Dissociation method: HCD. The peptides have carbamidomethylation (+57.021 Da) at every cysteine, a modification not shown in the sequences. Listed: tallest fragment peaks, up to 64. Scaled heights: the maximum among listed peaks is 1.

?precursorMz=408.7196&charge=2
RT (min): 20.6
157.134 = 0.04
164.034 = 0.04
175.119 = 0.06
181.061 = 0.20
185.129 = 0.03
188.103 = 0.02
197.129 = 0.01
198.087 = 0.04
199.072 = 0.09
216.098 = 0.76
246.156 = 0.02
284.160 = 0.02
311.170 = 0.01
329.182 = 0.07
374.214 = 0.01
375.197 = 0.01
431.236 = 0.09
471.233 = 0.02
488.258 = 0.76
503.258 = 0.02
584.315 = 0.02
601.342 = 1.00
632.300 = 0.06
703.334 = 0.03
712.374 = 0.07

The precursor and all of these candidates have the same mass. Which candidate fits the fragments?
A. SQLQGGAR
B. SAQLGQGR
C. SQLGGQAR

C
Per candidate, the matched b and y ions number 6 for A, 1 for B and 8 for C.

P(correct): 99%
Peaks accounted for: 175.119 [y1], 246.156 [y2], 374.214 [y3], 431.236 [y4], 488.258 [y5], 601.342 [y6], 216.098 [b2], 329.182 [b3], 471.233 [y5-NH3], 584.315 [y6-NH3], 712.374 [y7-NH3], 198.087 [b2-H2O], 199.072 [b2-NH3], 311.170 [b3-H2O], 188.103 [a2]